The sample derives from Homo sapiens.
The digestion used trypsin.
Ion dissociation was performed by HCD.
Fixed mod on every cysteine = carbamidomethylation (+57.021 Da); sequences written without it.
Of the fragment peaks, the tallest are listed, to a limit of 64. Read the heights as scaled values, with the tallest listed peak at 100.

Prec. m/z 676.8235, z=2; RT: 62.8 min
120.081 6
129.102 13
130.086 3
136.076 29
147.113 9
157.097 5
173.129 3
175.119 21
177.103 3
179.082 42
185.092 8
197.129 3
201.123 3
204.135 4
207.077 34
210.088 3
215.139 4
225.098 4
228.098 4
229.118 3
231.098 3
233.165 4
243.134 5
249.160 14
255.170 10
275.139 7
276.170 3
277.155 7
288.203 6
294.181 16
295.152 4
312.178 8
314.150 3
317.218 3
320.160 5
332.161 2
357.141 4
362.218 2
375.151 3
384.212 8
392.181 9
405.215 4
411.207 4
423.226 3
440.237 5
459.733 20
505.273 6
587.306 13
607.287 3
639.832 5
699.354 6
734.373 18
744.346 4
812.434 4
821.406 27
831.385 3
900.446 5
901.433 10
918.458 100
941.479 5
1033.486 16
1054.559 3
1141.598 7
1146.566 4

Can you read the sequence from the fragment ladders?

With m/z 676.8235 and charge 2+, the precursor has a neutral mass of 1351.632 Da.

From the C-terminus, the y series, with water plus one proton (19.018) as its origin:
y1 175.119: +156.101 = R
y2 312.178: +137.059 = H
y3 440.237: +128.059 = Q
y4 587.306: +147.069 = F
y5 734.373: +147.067 = F
y6 821.406: +87.033 = S
y7 918.458: +97.052 = P
y8 1033.486: +115.028 = D
y9 1146.566: +113.080 = L/I
MH+ - last y ion: 206.07 = Y with the terminal +43.01

b-ion ladder, read starting at the N-terminus, from a single proton (1.007):
b1 207.077: +206.070 = Y with the terminal +43.01
b2 320.160: +113.083 = L/I

So the match is (+43.01)-YLDPSFFQHR, and its mass works out to 1351.631 Da. Telling L from I takes more than these masses.

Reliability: high
Fragment matches: {"Imm-F": 120.081, "Imm-Y": 136.076, "int. PS-CO": 157.097, "y1": 175.119, "a1": 179.082, "int. PS": 185.092, "int. LD-CO": 201.123, "b1": 207.077, "int. LD": 229.118, "y2-NH3": 295.152, "y2": 312.178, "int. PSF-H2O": 314.150, "b2": 320.160, "int. PSF": 332.161, "y6^2+": 411.207, "y3": 440.237, "y7^2+": 459.733, "y4": 587.306, "int. PSFFQ": 607.287, "y5": 734.373, "int. PSFFQH": 744.346, "y6": 821.406, "y7-H2O": 900.446, "y7-NH3": 901.433, "y7": 918.458, "y8": 1033.486, "y9": 1146.566}